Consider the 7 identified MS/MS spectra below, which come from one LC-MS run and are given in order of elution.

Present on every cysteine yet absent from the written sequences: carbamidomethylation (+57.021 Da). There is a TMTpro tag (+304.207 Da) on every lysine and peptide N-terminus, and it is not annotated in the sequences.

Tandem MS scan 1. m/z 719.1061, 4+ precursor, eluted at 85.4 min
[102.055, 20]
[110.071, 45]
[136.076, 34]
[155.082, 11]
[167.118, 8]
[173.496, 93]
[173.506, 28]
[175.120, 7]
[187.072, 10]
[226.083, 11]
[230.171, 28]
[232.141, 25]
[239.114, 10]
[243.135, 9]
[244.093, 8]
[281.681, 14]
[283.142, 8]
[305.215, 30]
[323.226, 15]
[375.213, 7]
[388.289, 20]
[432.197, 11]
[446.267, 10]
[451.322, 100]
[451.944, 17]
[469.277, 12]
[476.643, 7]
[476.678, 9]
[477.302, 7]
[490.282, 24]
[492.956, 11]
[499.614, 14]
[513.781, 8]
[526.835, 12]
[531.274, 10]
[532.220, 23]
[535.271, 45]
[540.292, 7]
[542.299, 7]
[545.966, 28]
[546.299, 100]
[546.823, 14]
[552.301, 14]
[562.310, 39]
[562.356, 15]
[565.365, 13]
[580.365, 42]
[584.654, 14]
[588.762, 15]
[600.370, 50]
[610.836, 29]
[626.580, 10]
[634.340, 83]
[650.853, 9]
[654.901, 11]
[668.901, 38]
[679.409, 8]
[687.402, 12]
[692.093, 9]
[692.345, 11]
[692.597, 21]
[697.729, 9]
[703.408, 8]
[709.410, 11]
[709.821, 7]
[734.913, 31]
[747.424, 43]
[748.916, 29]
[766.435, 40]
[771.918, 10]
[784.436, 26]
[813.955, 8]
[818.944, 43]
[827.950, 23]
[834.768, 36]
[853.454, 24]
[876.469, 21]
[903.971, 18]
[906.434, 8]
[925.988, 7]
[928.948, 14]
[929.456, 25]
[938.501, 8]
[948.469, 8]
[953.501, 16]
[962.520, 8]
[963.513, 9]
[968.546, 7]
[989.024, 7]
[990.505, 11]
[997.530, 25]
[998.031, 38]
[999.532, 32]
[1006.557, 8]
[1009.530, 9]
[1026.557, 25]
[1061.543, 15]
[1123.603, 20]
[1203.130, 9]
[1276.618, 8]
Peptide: DDVIENAPTTHTEEYSGEEK via the M+1 peak [very high]
Intensity explained: 32% | Bond coverage: 12 of 19 | Species: Mus musculus | Precursor neutral mass: 2872.395 Da (M+1 peak)
Identified fragments: imm. E = 102.055; imm. H = 110.071; imm. Y = 136.076; y(2)-H2O++ = 281.681; int(NAP) = 283.142; whole tag = 305.215; y(1) = 451.322; b(2) = 535.271; y(2)-H2O = 562.356; y(2) = 580.365; b(3) = 634.340; y(3) = 709.410; b(4) = 747.424; y(4) = 766.435; y(5) = 853.454; b(5) = 876.469; y(13)++ = 906.434; b(14)++ = 928.948; b(14)++ isotope = 929.456; a(6) = 962.520; b(6) = 990.505; b(7) = 1061.543

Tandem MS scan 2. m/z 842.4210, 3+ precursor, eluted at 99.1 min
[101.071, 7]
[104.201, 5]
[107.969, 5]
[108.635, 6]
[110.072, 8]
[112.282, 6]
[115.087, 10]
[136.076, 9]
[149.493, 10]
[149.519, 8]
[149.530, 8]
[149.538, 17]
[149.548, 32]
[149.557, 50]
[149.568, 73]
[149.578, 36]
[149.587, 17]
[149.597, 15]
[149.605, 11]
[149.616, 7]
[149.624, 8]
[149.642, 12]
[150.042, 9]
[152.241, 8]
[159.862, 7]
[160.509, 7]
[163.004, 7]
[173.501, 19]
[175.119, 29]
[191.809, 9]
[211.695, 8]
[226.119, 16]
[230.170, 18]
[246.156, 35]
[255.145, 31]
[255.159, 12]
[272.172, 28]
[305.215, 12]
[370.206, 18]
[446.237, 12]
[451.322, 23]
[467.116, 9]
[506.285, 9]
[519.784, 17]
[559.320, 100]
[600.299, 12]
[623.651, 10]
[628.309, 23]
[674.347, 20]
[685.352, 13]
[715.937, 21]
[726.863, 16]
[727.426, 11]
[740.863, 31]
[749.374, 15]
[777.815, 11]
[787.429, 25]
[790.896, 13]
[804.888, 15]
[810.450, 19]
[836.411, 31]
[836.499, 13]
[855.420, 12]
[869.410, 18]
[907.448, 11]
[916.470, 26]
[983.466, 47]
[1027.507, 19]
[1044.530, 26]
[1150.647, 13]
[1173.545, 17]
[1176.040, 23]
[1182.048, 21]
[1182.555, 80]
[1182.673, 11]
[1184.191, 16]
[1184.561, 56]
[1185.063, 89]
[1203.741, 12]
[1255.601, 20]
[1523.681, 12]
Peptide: YRDVAECGPQQELDLSSPR via the M+1 peak [very high]
Intensity explained: 35% | Bond coverage: 11 of 18 | Species: Mus musculus | Precursor neutral mass: 2524.241 Da (M+1 peak)
Identified fragments: imm. Q = 101.071; imm. Y = 136.076; y(1) = 175.119; y(2)-NH3 = 255.145; y(2) = 272.172; whole tag = 305.215; b(3)++ = 370.206; y(4) = 446.237; b(6)++ = 519.784; y(5) = 559.320; b(8)++ = 628.309; y(6) = 674.347; b(10)++ = 740.863; y(7) = 787.429; b(11)++ = 804.888; precursor-NH3+++ = 836.411; b(12)++ = 869.410; y(8) = 916.470; b(14)++ = 983.466; y(9)-NH3 = 1027.507; y(9) = 1044.530; b(8) = 1255.601

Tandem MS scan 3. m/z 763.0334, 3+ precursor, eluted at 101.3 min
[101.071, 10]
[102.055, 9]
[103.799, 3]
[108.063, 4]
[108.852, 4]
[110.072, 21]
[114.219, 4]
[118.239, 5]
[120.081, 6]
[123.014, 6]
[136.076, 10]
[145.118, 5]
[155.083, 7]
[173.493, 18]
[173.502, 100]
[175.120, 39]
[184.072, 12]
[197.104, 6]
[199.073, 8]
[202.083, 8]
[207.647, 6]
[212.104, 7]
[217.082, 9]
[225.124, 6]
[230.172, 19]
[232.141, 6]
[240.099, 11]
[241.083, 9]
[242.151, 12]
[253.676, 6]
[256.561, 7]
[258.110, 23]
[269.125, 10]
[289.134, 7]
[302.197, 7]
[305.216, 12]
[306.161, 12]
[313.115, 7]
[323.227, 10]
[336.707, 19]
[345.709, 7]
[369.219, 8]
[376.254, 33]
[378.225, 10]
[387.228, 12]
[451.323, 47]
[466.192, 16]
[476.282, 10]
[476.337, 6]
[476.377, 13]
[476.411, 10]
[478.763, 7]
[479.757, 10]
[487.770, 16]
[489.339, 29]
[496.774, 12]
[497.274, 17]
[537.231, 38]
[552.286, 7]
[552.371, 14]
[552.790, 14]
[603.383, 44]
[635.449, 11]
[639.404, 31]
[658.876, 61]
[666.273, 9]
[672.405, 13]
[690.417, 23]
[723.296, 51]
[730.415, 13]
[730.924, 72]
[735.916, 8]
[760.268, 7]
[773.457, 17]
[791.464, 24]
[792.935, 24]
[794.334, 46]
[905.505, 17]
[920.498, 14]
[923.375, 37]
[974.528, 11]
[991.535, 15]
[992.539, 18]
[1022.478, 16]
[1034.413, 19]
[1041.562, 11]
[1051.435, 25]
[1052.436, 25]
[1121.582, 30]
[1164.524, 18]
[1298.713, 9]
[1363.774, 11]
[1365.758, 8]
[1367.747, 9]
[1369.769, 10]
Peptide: ALNSTNSELQEAGEACMR via the M+2 peak [very high]
Intensity explained: 42% | Bond coverage: 17 of 17 | Species: Mus musculus | Precursor neutral mass: 2286.078 Da (M+2 peak)
Identified fragments: imm. Q = 101.071; imm. E = 102.055; y(1) = 175.120; int(EAG-H2O) = 240.099; int(EAG) = 258.110; y(2)-NH3 = 289.134; whole tag = 305.216; y(2) = 306.161; b(1) = 376.254; y(3) = 466.192; b(2) = 489.339; y(4) = 537.231; b(3) = 603.383; y(5) = 666.273; b(4)-H2O = 672.405; b(4) = 690.417; y(6) = 723.296; b(5)-H2O = 773.457; b(5) = 791.464; y(7) = 794.334; b(6) = 905.505; y(8) = 923.375; b(7)-H2O = 974.528; b(7) = 992.539; y(9)-NH3 = 1034.413; y(9) = 1051.435; y(9) isotope = 1052.436; b(8) = 1121.582; y(10) = 1164.524

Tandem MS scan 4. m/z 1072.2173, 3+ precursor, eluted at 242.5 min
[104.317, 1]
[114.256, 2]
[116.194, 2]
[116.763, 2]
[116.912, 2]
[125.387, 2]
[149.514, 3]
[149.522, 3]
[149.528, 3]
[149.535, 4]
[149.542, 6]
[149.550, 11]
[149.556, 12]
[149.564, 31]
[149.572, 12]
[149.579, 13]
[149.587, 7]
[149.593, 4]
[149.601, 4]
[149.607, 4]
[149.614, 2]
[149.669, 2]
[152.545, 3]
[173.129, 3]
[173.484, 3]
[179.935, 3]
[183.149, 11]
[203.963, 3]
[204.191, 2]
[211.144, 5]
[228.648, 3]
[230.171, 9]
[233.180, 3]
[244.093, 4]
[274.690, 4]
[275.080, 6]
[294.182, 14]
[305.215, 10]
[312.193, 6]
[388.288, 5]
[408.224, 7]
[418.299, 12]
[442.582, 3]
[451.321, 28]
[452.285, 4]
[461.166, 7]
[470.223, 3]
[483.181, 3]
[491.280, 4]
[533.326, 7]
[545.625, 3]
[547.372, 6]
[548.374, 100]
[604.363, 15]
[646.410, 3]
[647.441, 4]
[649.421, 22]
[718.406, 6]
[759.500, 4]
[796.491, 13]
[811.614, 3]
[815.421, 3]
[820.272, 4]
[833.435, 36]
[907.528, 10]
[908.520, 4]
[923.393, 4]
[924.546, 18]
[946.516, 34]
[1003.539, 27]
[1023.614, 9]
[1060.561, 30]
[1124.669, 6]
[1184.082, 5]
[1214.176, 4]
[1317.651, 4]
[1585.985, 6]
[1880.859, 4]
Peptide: LDANDLGGPCSSNCNPITVQFTPK via the M+1 peak [high]
Intensity explained: 63% | Bond coverage: 16 of 23 | Species: Mus musculus | Precursor neutral mass: 3213.630 Da (M+1 peak)
Identified fragments: int(PI-CO) = 183.149; int(PI) = 211.144; y(2)++ = 274.690; int(NC) = 275.080; int(PIT-H2O) = 294.182; whole tag = 305.215; int(PIT) = 312.193; b(1) = 418.299; y(1) = 451.321; b(2) = 533.326; y(2) = 548.374; b(3) = 604.363; y(3) = 649.421; b(4) = 718.406; y(4) = 796.491; b(5)-H2O = 815.421; b(5) = 833.435; y(5)-NH3 = 907.528; y(5) = 924.546; b(6) = 946.516; b(7) = 1003.539; y(6) = 1023.614; b(8) = 1060.561; y(7) = 1124.669; b(10) = 1317.651

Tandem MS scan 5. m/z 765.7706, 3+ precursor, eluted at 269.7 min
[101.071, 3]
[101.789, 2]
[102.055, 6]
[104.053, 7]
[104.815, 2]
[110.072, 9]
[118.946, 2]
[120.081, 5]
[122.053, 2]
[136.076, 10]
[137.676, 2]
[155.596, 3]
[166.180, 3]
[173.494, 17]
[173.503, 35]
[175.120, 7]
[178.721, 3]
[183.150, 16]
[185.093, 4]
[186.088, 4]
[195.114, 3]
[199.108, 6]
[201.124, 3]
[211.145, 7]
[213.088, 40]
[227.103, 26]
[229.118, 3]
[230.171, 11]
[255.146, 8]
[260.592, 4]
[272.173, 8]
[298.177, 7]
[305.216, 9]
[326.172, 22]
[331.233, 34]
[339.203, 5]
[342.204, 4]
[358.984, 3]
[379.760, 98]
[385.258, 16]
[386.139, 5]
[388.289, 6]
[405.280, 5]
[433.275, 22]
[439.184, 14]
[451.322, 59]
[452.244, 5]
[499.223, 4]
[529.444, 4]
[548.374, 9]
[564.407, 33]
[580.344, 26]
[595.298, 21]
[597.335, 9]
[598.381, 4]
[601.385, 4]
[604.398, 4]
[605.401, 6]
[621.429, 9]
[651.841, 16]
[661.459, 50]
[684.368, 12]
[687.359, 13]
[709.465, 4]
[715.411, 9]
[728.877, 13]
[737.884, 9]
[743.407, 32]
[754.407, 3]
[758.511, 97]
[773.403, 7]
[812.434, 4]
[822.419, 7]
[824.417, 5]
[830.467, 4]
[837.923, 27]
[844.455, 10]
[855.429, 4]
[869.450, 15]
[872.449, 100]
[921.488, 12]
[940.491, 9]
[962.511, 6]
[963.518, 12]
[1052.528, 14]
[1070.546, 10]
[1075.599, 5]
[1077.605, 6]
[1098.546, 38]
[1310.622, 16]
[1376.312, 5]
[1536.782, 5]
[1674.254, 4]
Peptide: QFYEPEPDLLPPLK via the M+1 peak [very high]
Intensity explained: 64% | Bond coverage: 10 of 13 | Species: Mus musculus | Precursor neutral mass: 2294.290 Da (M+1 peak)
Identified fragments: imm. Q = 101.071; imm. E = 102.055; imm. F = 120.081; imm. Y = 136.076; int(LP-CO) = 183.150; int(PD-CO) = 185.093; int(PP) = 195.114; int(EP-CO) = 199.108; int(DL-CO) = 201.124; int(LP) = 211.145; int(PD) = 213.088; int(EP) = 227.103; int(DL) = 229.118; whole tag = 305.216; int(PDL) = 326.172; y(3)++ = 331.233; int(DLL) = 342.204; y(4)++ = 379.760; a(1) = 405.280; b(1) = 433.275; int(PEPD) = 439.184; y(1) = 451.322; y(2) = 564.407; b(2) = 580.344; y(3) = 661.459; a(3) = 715.411; b(3) = 743.407; y(4) = 758.511; a(4) = 844.455; b(4)-NH3 = 855.429; b(4) = 872.449; a(6) = 1070.546; b(6) = 1098.546; b(8) = 1310.622

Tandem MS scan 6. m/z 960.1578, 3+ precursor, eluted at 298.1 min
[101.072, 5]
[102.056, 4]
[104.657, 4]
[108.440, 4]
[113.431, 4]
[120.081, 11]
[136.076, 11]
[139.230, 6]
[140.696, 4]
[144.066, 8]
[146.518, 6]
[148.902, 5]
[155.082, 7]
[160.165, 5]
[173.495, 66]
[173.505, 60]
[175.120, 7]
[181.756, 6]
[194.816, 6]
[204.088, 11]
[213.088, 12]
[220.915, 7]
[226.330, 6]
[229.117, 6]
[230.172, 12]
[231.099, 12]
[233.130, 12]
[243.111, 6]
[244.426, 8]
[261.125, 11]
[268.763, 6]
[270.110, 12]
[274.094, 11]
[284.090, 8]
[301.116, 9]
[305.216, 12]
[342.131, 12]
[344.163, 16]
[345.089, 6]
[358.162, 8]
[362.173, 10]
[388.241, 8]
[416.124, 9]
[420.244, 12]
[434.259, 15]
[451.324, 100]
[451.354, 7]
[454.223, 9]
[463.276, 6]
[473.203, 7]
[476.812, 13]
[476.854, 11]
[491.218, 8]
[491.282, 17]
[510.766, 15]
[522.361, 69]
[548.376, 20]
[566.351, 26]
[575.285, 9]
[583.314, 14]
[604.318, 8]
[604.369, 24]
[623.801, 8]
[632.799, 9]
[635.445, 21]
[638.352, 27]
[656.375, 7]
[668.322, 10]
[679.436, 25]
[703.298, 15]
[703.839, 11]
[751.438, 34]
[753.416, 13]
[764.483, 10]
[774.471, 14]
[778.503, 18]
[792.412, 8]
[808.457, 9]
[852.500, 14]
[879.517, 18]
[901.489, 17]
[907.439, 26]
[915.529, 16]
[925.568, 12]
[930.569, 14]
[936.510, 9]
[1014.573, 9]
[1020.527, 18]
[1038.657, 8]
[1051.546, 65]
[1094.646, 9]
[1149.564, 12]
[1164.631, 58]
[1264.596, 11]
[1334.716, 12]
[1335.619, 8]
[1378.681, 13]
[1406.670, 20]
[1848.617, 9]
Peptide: EASAEDLEDAACDSALFVIDK via the M+1 peak [high]
Intensity explained: 24% | Bond coverage: 13 of 20 | Species: Mus musculus | Precursor neutral mass: 2877.452 Da (M+1 peak)
Identified fragments: imm. E = 102.056; imm. F = 120.081; whole tag = 305.216; int(EDL) = 358.162; b(1) = 434.259; y(1) = 451.324; y(2) = 566.351; y(3) = 679.436; y(4) = 778.503; b(5) = 792.412; b(6) = 907.439; y(5) = 925.568; b(7) = 1020.527; y(6) = 1038.657; b(8) = 1149.564; b(9) = 1264.596; a(11) = 1378.681; b(11) = 1406.670

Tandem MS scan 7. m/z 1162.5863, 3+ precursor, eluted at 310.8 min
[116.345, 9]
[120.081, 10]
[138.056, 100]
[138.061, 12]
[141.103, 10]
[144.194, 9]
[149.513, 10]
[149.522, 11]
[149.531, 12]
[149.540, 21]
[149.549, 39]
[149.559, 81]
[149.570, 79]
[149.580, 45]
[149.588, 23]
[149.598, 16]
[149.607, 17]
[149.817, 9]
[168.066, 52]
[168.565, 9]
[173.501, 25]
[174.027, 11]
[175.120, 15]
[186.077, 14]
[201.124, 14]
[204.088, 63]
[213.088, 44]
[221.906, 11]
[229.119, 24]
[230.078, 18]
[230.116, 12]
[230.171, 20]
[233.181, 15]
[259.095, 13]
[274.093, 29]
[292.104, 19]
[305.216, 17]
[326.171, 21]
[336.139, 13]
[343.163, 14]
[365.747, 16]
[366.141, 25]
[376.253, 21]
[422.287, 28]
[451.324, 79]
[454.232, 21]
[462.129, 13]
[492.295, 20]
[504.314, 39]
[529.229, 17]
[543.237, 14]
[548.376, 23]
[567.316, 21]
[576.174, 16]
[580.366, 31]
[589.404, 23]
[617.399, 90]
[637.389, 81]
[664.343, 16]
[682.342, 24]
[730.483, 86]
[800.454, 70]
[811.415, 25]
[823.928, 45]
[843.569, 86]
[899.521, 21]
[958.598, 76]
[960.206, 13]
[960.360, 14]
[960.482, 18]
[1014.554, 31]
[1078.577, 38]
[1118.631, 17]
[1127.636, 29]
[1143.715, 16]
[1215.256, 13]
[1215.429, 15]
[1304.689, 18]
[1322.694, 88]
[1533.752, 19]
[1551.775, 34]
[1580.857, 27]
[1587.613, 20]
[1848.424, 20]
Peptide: AQILLDCGEDNICVPDLQLDVYGEK [high]
Precursor mass error: -9.9 ppm | Intensity explained: 40% | Bond coverage: 17 of 24 | Species: Mus musculus | Precursor neutral mass: 3484.737 Da
Identified fragments: whole tag = 305.216; int(PDL) = 326.171; int(DNI) = 343.163; b(1) = 376.253; y(1) = 451.324; int(PDLQ) = 454.232; int(DCGE) = 462.129; b(2) = 504.314; int(PDLQL) = 567.316; y(2) = 580.366; a(3) = 589.404; b(3) = 617.399; y(3) = 637.389; int(PDLQLD) = 682.342; b(4) = 730.483; y(4) = 800.454; b(5) = 843.569; y(5) = 899.521; b(6) = 958.598; y(6) = 1014.554; b(7) = 1118.631; y(7) = 1127.636; b(9) = 1304.689; b(11) = 1533.752; y(11) = 1580.857

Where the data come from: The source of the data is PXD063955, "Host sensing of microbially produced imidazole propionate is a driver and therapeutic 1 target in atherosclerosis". The biological source of the sample is Mus musculus. Protein cleavage by trypsin. The instrument was Orbitrap Fusion, and the fragmentation method was HCD.